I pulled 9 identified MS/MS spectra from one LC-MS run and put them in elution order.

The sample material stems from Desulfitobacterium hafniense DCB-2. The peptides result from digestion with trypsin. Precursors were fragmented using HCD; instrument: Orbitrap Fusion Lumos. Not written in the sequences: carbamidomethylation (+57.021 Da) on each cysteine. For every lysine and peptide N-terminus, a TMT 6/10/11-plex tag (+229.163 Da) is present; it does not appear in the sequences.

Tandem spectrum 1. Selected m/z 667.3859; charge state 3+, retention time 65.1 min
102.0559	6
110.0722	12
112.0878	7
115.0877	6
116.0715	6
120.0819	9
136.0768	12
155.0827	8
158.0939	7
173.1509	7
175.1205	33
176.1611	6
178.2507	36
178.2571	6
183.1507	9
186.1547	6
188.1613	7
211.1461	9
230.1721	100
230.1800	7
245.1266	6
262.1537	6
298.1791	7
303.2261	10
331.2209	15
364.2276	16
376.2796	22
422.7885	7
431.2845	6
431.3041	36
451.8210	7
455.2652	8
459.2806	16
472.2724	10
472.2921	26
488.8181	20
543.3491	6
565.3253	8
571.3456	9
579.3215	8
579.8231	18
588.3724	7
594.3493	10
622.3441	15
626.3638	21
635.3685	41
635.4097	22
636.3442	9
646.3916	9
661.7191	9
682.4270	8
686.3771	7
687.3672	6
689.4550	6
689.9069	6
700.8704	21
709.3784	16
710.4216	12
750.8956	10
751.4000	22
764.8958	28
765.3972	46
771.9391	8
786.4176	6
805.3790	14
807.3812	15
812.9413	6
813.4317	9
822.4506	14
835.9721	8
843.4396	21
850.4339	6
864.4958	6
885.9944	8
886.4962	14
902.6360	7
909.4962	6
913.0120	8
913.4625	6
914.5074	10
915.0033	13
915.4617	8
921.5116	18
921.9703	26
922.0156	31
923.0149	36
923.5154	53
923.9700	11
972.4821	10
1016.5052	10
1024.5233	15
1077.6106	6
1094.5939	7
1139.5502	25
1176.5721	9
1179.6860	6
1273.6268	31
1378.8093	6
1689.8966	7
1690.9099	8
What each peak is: {"376.28": "y1 +K", "431.30": "y3(2+) +QK", "488.82": "y4(2+) +D", "646.39": "y7(2+) +LSD", "1378.81": "y8 +S", "689.91": "y8(2+)", "331.22": "b1 +T", "459.28": "b2 +Q", "622.34": "b3 +Y", "709.38": "b4 +S", "909.50": "b6 +LS", "1024.52": "b7 +D", "1139.55": "b8 +D", "812.94": "b10(2+) +QK", "422.79": "y3-17(2+)", "303.23": "a1", "431.28": "a2", "594.35": "a3", "136.08": "Imm-Y", "230.17": "whole tag"}
First choice: TQYSLSDDQKK
Confidence: secure, 99%
Monoisotopic mass: 1999.1195 Da | Mass error: +8.2 ppm | Organism: Desulfitobacterium hafniense | Observed mass: 1999.136 Da

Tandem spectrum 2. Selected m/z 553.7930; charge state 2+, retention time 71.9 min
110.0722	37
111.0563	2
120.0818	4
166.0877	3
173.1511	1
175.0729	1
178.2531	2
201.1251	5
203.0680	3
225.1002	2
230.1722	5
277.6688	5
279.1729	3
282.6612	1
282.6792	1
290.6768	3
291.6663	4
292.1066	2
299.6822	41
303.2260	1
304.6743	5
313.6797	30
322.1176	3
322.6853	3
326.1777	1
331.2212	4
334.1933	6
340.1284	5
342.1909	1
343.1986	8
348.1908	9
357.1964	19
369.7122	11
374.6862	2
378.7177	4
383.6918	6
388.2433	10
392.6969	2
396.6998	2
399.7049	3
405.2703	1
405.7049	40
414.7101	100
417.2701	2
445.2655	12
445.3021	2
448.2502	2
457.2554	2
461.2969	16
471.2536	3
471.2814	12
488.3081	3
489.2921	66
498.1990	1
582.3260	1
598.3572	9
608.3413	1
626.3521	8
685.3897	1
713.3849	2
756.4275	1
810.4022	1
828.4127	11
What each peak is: {"166.09": "y1 +F", "279.17": "y2 +L", "331.22": "b1 +T", "388.24": "b2 +G", "489.29": "b3 +T", "626.35": "b4 +H", "313.68": "b4(2+)", "713.38": "b5 +S", "357.20": "b5(2+)", "828.41": "b6 +D", "414.71": "b6(2+)", "471.25": "b7(2+) +L", "471.28": "b3-18", "608.34": "b4-18", "304.67": "b4-18(2+)", "348.19": "b5-18(2+)", "810.40": "b6-18", "405.70": "b6-18(2+)", "303.23": "a1", "461.30": "a3", "598.36": "a4", "685.39": "a5", "175.07": "internal SD-28", "203.07": "internal SD", "225.10": "internal HS", "322.12": "internal HSD-18", "340.13": "internal HSD", "110.07": "Imm-H", "120.08": "Imm-F", "230.17": "whole tag"}
First choice: TGTHSDLF
Confidence: secure, 99%
Monoisotopic mass: 1105.5607 Da | Mass error: +9.7 ppm | Organism: Desulfitobacterium hafniense | Observed mass: 1105.571 Da

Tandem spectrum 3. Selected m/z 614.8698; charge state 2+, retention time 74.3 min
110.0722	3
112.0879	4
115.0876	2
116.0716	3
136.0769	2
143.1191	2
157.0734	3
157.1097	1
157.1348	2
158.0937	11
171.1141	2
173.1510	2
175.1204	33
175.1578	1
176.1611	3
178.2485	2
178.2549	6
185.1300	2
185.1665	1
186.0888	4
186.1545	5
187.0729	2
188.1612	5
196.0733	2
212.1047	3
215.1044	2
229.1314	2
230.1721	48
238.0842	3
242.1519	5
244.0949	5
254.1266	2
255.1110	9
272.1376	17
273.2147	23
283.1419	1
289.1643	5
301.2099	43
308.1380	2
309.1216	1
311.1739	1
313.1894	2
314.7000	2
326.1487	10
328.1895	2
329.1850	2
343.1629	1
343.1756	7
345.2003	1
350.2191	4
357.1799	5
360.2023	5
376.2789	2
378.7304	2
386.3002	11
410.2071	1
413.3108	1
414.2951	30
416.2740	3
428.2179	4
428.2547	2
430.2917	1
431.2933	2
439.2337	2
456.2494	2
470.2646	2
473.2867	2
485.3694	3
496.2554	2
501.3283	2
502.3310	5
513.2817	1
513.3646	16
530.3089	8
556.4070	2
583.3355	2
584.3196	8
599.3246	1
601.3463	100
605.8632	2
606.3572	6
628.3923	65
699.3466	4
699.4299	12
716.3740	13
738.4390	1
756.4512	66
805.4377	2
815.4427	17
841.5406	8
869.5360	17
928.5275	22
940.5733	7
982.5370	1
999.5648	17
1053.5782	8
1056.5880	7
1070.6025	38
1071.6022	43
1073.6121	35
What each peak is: {"175.12": "y1 +R", "289.16": "y2 +N", "360.20": "y3 +A", "473.29": "y4 +L", "530.31": "y5 +G", "601.35": "y6 +A", "716.37": "y7 +D", "815.44": "y8 +V", "928.53": "y9 +I", "301.21": "b1 +A", "414.30": "b2 +I", "513.36": "b3 +V", "628.39": "b4 +D", "699.43": "b5 +A", "756.45": "b6 +G", "869.54": "b7 +L", "940.57": "b8 +A", "157.11": "y1-18", "158.09": "y1-17", "272.14": "y2-17", "343.18": "y3-17", "513.28": "y5-17", "584.32": "y6-17", "699.35": "y7-17", "738.44": "b6-18", "273.21": "a1", "386.30": "a2", "485.37": "a3", "841.54": "a7", "605.86": "precursor-18(2+)", "606.36": "precursor-17(2+)", "143.12": "internal GL-28", "157.13": "internal LA-28", "171.11": "internal GL", "185.13": "internal LA", "186.09": "internal AN", "187.07": "internal DA", "215.10": "internal VD", "242.15": "internal AGL", "244.09": "internal DAG", "313.19": "internal AGLA", "328.19": "internal IVD", "343.16": "internal VDAG", "357.18": "internal DAGL", "112.09": "Imm-R-17", "230.17": "whole tag"}
First choice: AIVDAGLANR
Confidence: secure, 99%
Monoisotopic mass: 1227.7138 Da | Mass error: +9.1 ppm | Organism: Desulfitobacterium hafniense | Observed mass: 1227.725 Da

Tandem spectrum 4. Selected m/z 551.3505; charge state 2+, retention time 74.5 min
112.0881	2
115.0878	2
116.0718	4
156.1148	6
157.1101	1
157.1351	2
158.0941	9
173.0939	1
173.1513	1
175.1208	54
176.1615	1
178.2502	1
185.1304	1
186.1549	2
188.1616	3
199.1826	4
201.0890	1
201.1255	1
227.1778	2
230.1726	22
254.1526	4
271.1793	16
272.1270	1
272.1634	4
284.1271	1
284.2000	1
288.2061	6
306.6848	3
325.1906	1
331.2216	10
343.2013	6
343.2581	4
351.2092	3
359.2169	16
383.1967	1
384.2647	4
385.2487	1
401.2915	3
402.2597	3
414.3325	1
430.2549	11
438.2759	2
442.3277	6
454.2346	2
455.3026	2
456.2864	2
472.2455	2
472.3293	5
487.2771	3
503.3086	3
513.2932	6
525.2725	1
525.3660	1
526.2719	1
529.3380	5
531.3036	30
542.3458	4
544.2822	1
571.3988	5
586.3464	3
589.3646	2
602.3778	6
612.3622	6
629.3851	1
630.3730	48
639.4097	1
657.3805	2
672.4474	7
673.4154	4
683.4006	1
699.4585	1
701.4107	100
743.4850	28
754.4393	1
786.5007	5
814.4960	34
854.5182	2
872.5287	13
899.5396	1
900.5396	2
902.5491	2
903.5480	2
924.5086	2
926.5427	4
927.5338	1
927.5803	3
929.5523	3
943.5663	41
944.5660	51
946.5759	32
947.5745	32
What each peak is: {"175.12": "y1 +R", "288.21": "y2 +I", "401.29": "y3 +I", "472.33": "y4 +A", "571.40": "y5 +V", "672.45": "y6 +T", "743.49": "y7 +A", "359.22": "b1 +E", "430.25": "b2 +A", "531.30": "b3 +T", "630.37": "b4 +V", "701.41": "b5 +A", "814.50": "b6 +I", "927.58": "b7 +I", "157.11": "y1-18", "158.09": "y1-17", "271.18": "y2-17", "384.26": "y3-17", "455.30": "y4-17", "513.29": "b3-18", "612.36": "b4-18", "683.40": "b5-18", "331.22": "a1", "402.26": "a2", "503.31": "a3", "602.38": "a4", "673.42": "a5", "786.50": "a6", "542.35": "precursor-18(2+)", "157.14": "internal AI-28", "173.09": "internal AT", "185.13": "internal AI", "199.18": "internal II-28", "201.13": "internal TV", "227.18": "internal II", "254.15": "internal ATV-18", "272.16": "internal ATV", "284.20": "internal VAI", "343.20": "internal ATVA", "385.25": "internal TVAI", "112.09": "Imm-R-17", "230.17": "whole tag"}
First choice: EATVAIIR
Confidence: secure, 99%
Monoisotopic mass: 1100.6756 Da | Mass error: +9.8 ppm | Organism: Desulfitobacterium hafniense | Observed mass: 1100.686 Da

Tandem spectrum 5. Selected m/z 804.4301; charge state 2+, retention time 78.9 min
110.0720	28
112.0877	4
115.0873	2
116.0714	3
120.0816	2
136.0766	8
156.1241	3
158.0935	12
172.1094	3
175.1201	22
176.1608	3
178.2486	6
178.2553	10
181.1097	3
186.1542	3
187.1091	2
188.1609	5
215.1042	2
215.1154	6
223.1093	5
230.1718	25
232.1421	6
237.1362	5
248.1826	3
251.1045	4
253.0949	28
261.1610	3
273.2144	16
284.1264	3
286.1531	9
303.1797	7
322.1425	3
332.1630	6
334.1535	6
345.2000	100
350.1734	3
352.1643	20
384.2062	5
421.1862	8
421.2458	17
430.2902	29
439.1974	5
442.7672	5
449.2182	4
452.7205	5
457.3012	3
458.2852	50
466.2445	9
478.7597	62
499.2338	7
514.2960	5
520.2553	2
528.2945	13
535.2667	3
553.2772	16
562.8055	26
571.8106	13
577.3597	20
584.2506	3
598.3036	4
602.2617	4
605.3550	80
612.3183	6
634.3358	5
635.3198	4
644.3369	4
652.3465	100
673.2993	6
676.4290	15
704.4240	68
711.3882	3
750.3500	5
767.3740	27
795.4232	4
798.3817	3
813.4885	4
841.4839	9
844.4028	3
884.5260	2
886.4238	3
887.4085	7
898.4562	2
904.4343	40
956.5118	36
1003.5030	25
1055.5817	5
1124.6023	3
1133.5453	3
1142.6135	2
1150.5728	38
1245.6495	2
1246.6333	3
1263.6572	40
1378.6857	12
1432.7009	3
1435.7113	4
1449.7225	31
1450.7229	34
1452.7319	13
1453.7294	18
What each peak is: {"175.12": "y1 +R", "232.14": "y2 +G", "303.18": "y3 +A", "466.24": "y4 +Y", "553.28": "y5 +S", "652.35": "y6 +V", "767.37": "y7 +D", "904.43": "y8 +H", "452.72": "y8(2+)", "1003.50": "y9 +V", "1150.57": "y10 +F", "1263.66": "y11 +I", "345.20": "b1 +D", "458.29": "b2 +I", "605.36": "b3 +F", "704.42": "b4 +V", "841.48": "b5 +H", "956.51": "b6 +D", "478.76": "b6(2+)", "1055.58": "b7 +V", "528.29": "b7(2+)", "1142.61": "b8 +S", "571.81": "b8(2+)", "158.09": "y1-17", "215.12": "y2-17", "286.15": "y3-17", "449.22": "y4-17", "535.27": "y5-18", "634.34": "y6-18", "635.32": "y6-17", "750.35": "y7-17", "886.42": "y8-18", "887.41": "y8-17", "1133.55": "y10-17", "1245.65": "y11-18", "1246.63": "y11-17", "1124.60": "b8-18", "562.81": "b8-18(2+)", "644.34": "b9-18(2+)", "430.29": "a2", "577.36": "a3", "676.43": "a4", "813.49": "a5", "795.42": "precursor-18(2+)", "187.11": "internal VS", "215.10": "internal DV", "223.11": "internal SY-28", "237.14": "internal VH", "251.10": "internal SY", "253.09": "internal HD", "261.16": "internal IF", "322.14": "internal SYA", "332.16": "internal VSY-18", "350.17": "internal VSY", "352.16": "internal VHD", "384.21": "internal FVH", "439.20": "internal HDVS", "499.23": "internal FVHD", "110.07": "Imm-H", "112.09": "Imm-R-17", "120.08": "Imm-F", "136.08": "Imm-Y", "230.17": "whole tag"}
First choice: DIFVHDVSYAGR
Confidence: secure, 99%
Monoisotopic mass: 1606.8306 Da | Mass error: +9.3 ppm | Organism: Desulfitobacterium hafniense | Observed mass: 1606.846 Da

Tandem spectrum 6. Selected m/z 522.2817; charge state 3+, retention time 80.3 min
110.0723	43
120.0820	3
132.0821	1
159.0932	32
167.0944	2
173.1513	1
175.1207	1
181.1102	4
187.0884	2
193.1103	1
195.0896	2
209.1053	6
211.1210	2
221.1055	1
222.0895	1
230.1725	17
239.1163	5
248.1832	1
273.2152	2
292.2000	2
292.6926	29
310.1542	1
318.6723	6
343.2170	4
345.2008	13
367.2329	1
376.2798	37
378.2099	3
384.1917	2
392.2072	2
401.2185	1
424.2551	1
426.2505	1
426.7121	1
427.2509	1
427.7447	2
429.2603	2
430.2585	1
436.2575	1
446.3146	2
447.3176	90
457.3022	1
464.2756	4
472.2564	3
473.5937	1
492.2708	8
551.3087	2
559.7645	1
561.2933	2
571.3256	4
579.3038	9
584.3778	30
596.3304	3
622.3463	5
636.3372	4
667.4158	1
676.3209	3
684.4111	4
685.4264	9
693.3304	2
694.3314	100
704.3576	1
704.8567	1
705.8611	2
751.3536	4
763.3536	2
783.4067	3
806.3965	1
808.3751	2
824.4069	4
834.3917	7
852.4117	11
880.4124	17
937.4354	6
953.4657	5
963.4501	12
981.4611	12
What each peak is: {"376.28": "y1 +K", "447.32": "y2 +A", "584.38": "y3 +H", "292.69": "y3(2+)", "685.43": "y4 +T", "343.22": "y4(2+)", "436.26": "y5(2+) +W", "345.20": "b1 +D", "492.27": "b2 +F", "579.30": "b3 +S", "694.33": "b4 +D", "880.41": "b5 +W", "981.46": "b6 +T", "559.76": "b7(2+) +H", "667.42": "y4-18", "427.25": "y5-18(2+)", "427.74": "y5-17(2+)", "561.29": "b3-18", "676.32": "b4-18", "963.45": "b6-18", "464.28": "a2", "551.31": "a3", "852.41": "a5", "953.47": "a6", "181.11": "internal HA-28", "209.11": "internal HA", "211.12": "internal TH-28", "221.11": "internal TH-18", "239.12": "internal TH", "310.15": "internal THA", "110.07": "Imm-H", "120.08": "Imm-F", "159.09": "Imm-W", "230.17": "whole tag"}
First choice: DFSDWTHAK
Confidence: secure, 99%
Monoisotopic mass: 1563.8087 Da | Mass error: +9.3 ppm | Organism: Desulfitobacterium hafniense | Observed mass: 1563.823 Da
Likely interfering peptide: HGPDFVLVAPER, charge 3, m/z 522.63; its peaks: y1 175.12, y3 401.22, b2 424.26, y4 472.26, y5 571.33, b4 636.34, y6 684.41, b5 783.41

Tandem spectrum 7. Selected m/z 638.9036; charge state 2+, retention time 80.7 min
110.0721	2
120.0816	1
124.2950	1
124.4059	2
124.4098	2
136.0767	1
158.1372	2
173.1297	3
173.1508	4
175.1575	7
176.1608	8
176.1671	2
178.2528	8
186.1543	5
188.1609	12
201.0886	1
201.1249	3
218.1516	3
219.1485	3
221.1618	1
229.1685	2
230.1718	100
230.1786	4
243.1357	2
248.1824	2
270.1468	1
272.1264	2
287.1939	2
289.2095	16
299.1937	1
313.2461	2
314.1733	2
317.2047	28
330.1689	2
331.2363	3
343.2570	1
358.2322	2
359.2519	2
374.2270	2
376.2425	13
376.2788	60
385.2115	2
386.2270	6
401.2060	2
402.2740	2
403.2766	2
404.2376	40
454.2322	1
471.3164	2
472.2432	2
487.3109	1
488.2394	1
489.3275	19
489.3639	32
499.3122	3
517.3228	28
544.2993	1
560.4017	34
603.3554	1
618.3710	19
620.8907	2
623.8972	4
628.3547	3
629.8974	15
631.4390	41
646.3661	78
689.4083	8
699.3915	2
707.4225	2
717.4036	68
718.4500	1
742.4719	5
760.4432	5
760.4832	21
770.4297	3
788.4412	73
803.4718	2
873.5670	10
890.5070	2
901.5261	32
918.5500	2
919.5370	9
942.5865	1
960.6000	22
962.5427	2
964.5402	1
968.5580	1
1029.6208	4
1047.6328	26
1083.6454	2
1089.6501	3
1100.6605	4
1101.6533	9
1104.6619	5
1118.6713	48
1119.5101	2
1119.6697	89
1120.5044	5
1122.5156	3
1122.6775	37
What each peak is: {"376.28": "y1 +K", "489.36": "y2 +L", "560.40": "y3 +A", "631.44": "y4 +A", "760.48": "y5 +E", "873.57": "y6 +L", "960.60": "y7 +S", "317.20": "b1 +S", "404.24": "b2 +S", "517.32": "b3 +L", "646.37": "b4 +E", "717.40": "b5 +A", "788.44": "b6 +A", "901.53": "b7 +L", "359.25": "y1-17", "742.47": "y5-18", "942.59": "y7-18", "386.23": "b2-18", "499.31": "b3-18", "628.35": "b4-18", "699.39": "b5-18", "770.43": "b6-18", "289.21": "a1", "376.24": "a2", "489.33": "a3", "618.37": "a4", "689.41": "a5", "760.44": "a6", "629.90": "precursor-18(2+)", "173.13": "internal SL-28", "201.09": "internal EA", "201.12": "internal SL", "243.14": "internal LE", "272.13": "internal EAA", "314.17": "internal LEA", "330.17": "internal SLE", "385.21": "internal LEAA", "401.21": "internal SLEA", "230.17": "whole tag"}
First choice: SSLEAALK
Confidence: secure, 99%
Monoisotopic mass: 1275.7804 Da | Mass error: +9.6 ppm | Organism: Desulfitobacterium hafniense | Observed mass: 1275.793 Da

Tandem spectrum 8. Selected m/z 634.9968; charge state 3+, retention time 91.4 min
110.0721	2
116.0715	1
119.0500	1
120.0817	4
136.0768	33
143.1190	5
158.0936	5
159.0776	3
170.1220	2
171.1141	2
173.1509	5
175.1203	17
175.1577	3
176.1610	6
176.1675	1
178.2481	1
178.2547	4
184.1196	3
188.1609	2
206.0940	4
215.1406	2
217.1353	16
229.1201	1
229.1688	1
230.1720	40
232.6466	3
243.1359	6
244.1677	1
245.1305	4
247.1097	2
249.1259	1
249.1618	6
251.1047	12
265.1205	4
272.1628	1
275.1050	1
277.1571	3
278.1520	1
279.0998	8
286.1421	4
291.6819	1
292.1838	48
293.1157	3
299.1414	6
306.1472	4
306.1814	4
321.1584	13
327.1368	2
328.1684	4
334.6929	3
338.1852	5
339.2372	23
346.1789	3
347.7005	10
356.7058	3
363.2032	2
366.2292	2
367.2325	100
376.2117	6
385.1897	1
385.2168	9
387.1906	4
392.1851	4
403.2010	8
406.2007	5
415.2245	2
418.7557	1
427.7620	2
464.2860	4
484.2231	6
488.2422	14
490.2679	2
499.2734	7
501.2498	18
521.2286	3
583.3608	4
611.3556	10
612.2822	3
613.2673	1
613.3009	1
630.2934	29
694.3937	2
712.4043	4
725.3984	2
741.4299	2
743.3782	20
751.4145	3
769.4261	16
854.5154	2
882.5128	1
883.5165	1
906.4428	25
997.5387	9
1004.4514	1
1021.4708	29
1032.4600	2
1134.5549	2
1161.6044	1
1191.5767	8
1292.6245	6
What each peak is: {"175.12": "y1 +R", "338.19": "y2 +Y", "501.25": "y3 +Y", "630.29": "y4 +E", "743.38": "y5 +I", "906.44": "y6 +Y", "1021.47": "y7 +D", "1134.55": "y8 +I", "1191.58": "y9 +G", "1292.62": "y10 +T", "367.23": "b1 +H", "184.12": "b1(2+)", "464.29": "b2 +P", "232.65": "b2(2+)", "611.36": "b3 +F", "306.18": "b3(2+)", "712.40": "b4 +T", "356.71": "b4(2+)", "769.43": "b5 +G", "385.22": "b5(2+)", "882.51": "b6 +I", "997.54": "b7 +D", "499.27": "b7(2+)", "158.09": "y1-17", "321.16": "y2-17", "484.22": "y3-17", "612.28": "y4-18", "613.27": "y4-17", "1004.45": "y7-17", "694.39": "b4-18", "347.70": "b4-18(2+)", "751.41": "b5-18", "376.21": "b5-18(2+)", "490.27": "b7-18(2+)", "339.24": "a1", "583.36": "a3", "741.43": "a5", "854.52": "a6", "143.12": "internal GI-28", "159.08": "internal TG", "171.11": "internal GI", "215.14": "internal IE-28", "217.14": "internal PF-28", "229.12": "internal ID", "243.14": "internal IE", "245.13": "internal PF", "249.13": "internal FT", "249.16": "internal YI-28", "251.10": "internal DY-28", "265.12": "internal EY-28", "272.16": "internal TGI", "275.11": "internal EY-18", "277.16": "internal YI", "279.10": "internal DY", "286.14": "internal GID", "293.12": "internal EY", "299.14": "internal YY-28", "306.15": "internal FTG", "327.14": "internal YY", "328.17": "internal PFT-18", "346.18": "internal PFT", "387.19": "internal TGID", "392.19": "internal IDY", "403.20": "internal PFTG", "406.20": "internal YIE", "521.23": "internal DYIE", "110.07": "Imm-H", "120.08": "Imm-F", "136.08": "Imm-Y", "230.17": "whole tag", "883.52": "b6 isotope"}
First choice: HPFTGIDYIEYYR
Confidence: secure, 99%
Monoisotopic mass: 1901.9515 Da | Mass error: +9.0 ppm | Organism: Desulfitobacterium hafniense | Observed mass: 1901.969 Da

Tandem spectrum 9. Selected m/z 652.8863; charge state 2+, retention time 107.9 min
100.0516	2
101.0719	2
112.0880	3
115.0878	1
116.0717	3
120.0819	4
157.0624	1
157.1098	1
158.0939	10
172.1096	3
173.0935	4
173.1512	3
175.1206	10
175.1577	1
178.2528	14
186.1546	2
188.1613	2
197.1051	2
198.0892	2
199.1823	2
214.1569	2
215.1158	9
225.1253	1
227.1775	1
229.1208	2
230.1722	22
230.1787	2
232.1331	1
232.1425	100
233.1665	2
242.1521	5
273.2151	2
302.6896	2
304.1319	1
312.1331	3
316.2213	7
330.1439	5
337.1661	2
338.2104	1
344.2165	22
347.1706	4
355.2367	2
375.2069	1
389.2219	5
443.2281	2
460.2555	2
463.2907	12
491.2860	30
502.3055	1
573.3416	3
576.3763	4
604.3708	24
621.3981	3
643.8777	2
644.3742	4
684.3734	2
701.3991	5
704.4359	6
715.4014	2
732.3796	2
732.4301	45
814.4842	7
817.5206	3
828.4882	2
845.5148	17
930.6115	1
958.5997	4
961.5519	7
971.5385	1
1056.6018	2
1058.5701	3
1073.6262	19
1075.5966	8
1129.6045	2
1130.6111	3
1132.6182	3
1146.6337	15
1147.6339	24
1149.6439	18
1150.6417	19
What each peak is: {"175.12": "y1 +R", "232.14": "y2 +G", "347.17": "y3 +D", "460.26": "y4 +I", "573.34": "y5 +L", "701.40": "y6 +Q", "814.48": "y7 +L", "961.55": "y8 +F", "344.22": "b1 +N", "491.29": "b2 +F", "604.37": "b3 +L", "732.43": "b4 +Q", "845.51": "b5 +L", "958.60": "b6 +I", "1073.63": "b7 +D", "157.11": "y1-18", "158.09": "y1-17", "215.12": "y2-17", "330.14": "y3-17", "443.23": "y4-17", "684.37": "y6-17", "715.40": "b4-17", "828.49": "b5-17", "1056.60": "b7-17", "316.22": "a1", "463.29": "a2", "576.38": "a3", "704.44": "a4", "817.52": "a5", "930.61": "a6", "643.88": "precursor-18(2+)", "644.37": "precursor-17(2+)", "199.18": "internal LI-28", "214.16": "internal LQ-28", "227.18": "internal LI", "229.12": "internal ID", "242.15": "internal LQ", "355.24": "internal LQL", "389.22": "internal FLQ", "502.31": "internal FLQL", "101.07": "Imm-Q", "112.09": "Imm-R-17", "120.08": "Imm-F", "230.17": "whole tag"}
First choice: NFLQLIDGR
Confidence: secure, 99%
Monoisotopic mass: 1303.7451 Da | Mass error: +9.9 ppm | Organism: Desulfitobacterium hafniense | Observed mass: 1303.758 Da